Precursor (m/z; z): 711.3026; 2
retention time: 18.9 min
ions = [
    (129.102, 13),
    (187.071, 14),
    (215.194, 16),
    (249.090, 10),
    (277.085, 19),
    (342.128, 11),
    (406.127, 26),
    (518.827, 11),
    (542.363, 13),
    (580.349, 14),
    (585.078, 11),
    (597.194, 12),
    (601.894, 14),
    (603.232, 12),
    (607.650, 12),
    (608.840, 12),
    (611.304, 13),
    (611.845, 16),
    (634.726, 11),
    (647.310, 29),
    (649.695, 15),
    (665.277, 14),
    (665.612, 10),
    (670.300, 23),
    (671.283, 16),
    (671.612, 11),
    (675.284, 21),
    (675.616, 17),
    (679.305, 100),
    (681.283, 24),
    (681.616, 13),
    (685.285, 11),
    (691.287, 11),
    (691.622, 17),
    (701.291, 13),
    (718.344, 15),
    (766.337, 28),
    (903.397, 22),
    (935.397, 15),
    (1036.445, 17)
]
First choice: M(ox)EELHSQEM(ox)QK, probability 99%
Monoisotopic mass: 1420.5963 Da; Precursor mass error: -3.9 ppm; Share of listed intensity explained: 33%; Cleavages seen: 5 of 10; Measured neutral mass: 1420.591 Da; Order not shown by the fragments: M1-E2, Q7-K11
Matched peaks: 679.305 [y5] | 766.337 [y6] | 406.127 [b3] | 903.397 [y7] | 277.085 [b2] | 129.102 [y1-H2O] | 342.128 [b3-CH4SO] | 249.090 [a2]
Looks chimeric with: GEEATGC(cam)AQESQR (2+, m/z 711.80): 187.071 [b2] | 647.310 [y5] | 718.344 [y6] | 935.397 [y8] | 1036.445 [y9]

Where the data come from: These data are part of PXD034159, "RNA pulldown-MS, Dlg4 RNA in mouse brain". The sample was taken from Mus musculus. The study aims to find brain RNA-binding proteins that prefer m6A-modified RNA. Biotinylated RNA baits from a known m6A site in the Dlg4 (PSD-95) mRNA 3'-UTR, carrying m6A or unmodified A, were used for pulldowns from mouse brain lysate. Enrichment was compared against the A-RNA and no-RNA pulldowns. The sample: material: brain lysate; extract: RNA pulldown eluate (biotin elution). Proteins were subjected to digestion with trypsin. The peptides were measured on Q Exactive HF.